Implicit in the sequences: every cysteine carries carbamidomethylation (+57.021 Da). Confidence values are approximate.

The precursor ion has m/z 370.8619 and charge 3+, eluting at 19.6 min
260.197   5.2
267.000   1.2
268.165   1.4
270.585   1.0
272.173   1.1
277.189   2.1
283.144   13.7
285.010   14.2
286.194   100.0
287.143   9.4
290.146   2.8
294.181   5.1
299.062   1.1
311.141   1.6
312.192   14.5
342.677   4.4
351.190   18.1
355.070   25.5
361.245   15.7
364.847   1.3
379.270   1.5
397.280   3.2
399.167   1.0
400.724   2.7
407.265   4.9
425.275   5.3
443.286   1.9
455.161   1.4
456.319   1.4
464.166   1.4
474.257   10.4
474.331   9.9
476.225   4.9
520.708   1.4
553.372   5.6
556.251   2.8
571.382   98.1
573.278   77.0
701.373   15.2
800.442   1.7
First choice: YFVKPWDR, almost certain
PTMs: none; Molecular formula: C55H75N13O12; Theoretical neutral mass: 1109.5658 Da; Mass error: -1.7 ppm; Share of listed intensity explained: 34%; Bond coverage: 6 of 7; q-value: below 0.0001; Protein: histidine kinase (asgA, Q1D8Y4); Position in protein: 106-113; Order not shown by the fragments: D7-R8
Marked peaks: 290.146 (y2); 476.225 (y3); 573.278 (y4); 287.143 (y4++); 701.373 (y5); 351.190 (y5++); 800.442 (y6); 400.724 (y6++); 474.257 (y7++); 311.141 (b2); 556.251 (y4-NH3); 342.677 (y5-NH3++); 283.144 (a2); 399.167 (internal PWD)

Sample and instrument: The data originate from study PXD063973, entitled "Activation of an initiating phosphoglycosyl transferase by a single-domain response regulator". The sample was taken from Myxococcus xanthus DK 1622. The protease here was trypsin. Setup: Orbitrap Exploris 480, HCD.